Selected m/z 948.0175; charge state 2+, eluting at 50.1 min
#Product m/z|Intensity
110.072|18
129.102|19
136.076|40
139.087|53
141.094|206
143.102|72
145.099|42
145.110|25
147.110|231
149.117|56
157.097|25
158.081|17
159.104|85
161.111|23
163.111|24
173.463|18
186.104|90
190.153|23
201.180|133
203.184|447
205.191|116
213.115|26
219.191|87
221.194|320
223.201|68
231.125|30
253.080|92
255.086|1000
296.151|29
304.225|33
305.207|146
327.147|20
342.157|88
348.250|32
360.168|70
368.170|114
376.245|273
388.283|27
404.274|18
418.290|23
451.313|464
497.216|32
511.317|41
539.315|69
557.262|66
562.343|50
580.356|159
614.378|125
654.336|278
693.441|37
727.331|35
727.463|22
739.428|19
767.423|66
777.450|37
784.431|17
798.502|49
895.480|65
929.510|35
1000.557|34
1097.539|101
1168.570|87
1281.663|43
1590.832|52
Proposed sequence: [iTRAQ8plex]-AYDLQSDAIYK[iTRAQ8plex]
Estimated confidence: low, 50%
Next best: [iTRAQ8plex]-AYDLQSDALYK[iTRAQ8plex] (low, 50%)
I/L variants: identical fragment masses.
Fragment ions, taking the likeliest candidate: 451.313 y1+ | 614.378 y2+ | 727.463 y3+ | 798.502 y4+ | 1000.557 y6+ | 376.245 b1+ | 539.315 b2+ | 654.336 b3+ | 767.423 b4+ | 895.480 b5+ | 1097.539 b7+ | 1168.570 b8+ | 1281.663 b9+ | 348.250 a1+ | 511.317 a2+ | 739.428 a4+ | 136.076 immonium Y

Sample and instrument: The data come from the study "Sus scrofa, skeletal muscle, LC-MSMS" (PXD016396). Organism: Sus scrofa domesticus. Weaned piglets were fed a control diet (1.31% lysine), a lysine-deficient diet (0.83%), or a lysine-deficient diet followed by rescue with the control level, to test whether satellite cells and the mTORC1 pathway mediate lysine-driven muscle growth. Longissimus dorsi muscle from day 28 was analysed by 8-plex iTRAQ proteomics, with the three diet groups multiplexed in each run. Recorded for this sample: run type: fraction series; strain: Duroc x Landrace x Large White crossbred; material: longissimus dorsi skeletal muscle; multiplexed diets: control (1.31% lysine), lysine deficiency (0.83% lysine), lysine rescue, pooled reference; fraction: 10. Enzyme: trypsin. Which instrument and fragmentation? Orbitrap Fusion and HCD.